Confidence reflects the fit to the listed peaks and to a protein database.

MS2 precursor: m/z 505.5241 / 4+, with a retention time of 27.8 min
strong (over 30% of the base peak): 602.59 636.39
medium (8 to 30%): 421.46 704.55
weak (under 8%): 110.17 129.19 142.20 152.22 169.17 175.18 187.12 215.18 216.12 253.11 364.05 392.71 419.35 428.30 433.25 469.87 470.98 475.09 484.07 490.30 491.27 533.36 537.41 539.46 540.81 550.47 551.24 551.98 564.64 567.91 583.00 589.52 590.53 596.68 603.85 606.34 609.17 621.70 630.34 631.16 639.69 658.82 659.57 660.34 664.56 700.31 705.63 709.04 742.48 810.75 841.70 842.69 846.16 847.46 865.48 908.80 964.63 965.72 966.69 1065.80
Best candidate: ITNAGLRESHVHDVTITR
How sure: confident
Formula: C85H143N29O28; Calculated monoisotopic mass: 2018.0657 Da; Precursor mass error: +0.8 ppm; Bond coverage: 10 of 17; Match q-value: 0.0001; Protein match: Inosine-5'-monophosphate dehydrogenase (guaB, A0A1S1P243); Organism: Methylorubrum extorquens; Observed mass: 2018.067 Da; Stretches of unproven order: N3-A4, G5-E8, S9-H10, T15-T17
What each peak is: 175.18 y1, 187.12 a2, 215.18 b2, 421.46 y7++, 428.30 b8++, 470.98 y8++, 490.30 y4, 491.27 y4 M+1, 583.00 y10++, 589.52 y5, 590.53 y5 M+1, 602.59 y16+++, 636.39 y17+++, 704.55 y6, 705.63 y6 M+1, 810.75 y14++, 841.70 y7, 842.69 y7 M+1

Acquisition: In terms of species, the sample is from Methylorubrum extorquens PA1. Recorded for this sample: strain: PA1; material: bacterial cells. Proteolysis: trypsin. The peptide ions were fragmented by HCD; the mass spectrometer was Orbitrap Fusion. MS2 resolution: low (0.5 m/z tolerance).